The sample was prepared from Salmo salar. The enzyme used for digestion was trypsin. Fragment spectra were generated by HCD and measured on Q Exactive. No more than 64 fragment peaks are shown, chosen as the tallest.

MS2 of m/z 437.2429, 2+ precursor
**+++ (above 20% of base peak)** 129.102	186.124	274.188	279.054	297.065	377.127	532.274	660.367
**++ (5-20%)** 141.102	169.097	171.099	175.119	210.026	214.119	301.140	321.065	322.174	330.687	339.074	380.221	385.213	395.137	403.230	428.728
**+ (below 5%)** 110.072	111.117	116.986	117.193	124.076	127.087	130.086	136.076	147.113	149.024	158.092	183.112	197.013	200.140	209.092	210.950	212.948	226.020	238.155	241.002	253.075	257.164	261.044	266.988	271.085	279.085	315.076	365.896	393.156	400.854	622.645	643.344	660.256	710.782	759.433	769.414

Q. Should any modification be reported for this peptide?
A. None to report.

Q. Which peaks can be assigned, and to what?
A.
- y1 +R, 175.119
- y2 +V, 274.188
- y3 +E, 403.230
- y4 +E, 532.274
- y5 +K, 660.367
- y5++, 330.687
- y6 +V, 759.433
- y6++, 380.221
- b2 +NV, 214.119
- y1-NH3, 158.092
- y2-NH3, 257.164
- y5-NH3, 643.344
- y5-NH3++, 322.174
- a2, 186.124
- precursor-NH3++, 428.728

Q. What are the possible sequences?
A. NVKEEVR - 99%

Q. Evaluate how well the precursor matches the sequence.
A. By calculation the m/z is 437.2431, which means an error of -0.4 ppm.